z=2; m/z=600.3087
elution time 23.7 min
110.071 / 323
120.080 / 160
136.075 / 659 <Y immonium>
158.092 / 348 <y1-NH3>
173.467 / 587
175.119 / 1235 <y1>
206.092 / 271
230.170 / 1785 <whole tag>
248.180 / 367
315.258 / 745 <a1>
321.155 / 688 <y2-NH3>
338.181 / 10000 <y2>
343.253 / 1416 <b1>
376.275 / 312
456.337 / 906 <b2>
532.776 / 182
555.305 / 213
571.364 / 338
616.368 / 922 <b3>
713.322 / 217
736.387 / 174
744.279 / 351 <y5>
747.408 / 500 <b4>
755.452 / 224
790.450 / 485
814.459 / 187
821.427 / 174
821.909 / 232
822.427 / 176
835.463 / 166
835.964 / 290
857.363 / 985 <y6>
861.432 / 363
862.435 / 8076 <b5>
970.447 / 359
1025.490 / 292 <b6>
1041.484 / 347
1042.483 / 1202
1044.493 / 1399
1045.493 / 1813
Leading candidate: [TMT6plex]-ILC[Carbamidomethyl]MDYR
Estimated probability: 99%
Modifications: a TMT 6/10/11-plex tag on the N-terminus and carbamidomethylation on C3
Monoisotopic mass: 1198.6041 Da
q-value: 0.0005
Protein: sphingolipid C(9)-methyltransferase (CTHT_0071450, G0SFN1)
Location: 315-321
Measured neutral mass: 1198.603 Da
Residues whose order the peaks leave open: none

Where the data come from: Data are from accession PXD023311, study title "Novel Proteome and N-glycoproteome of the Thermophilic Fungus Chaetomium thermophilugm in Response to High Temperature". The sample was prepared from Thermochaetoides thermophila. Sample details: strain: CGMCC 3.17990; material: mycelium; medium: CCM medium; time: 3 days growth; temperature: 30, 50 and 55 °C mixed in one TMT set; fraction: 16. The protease here was trypsin. MS2 spectra: HCD, acquired on Q Exactive Plus.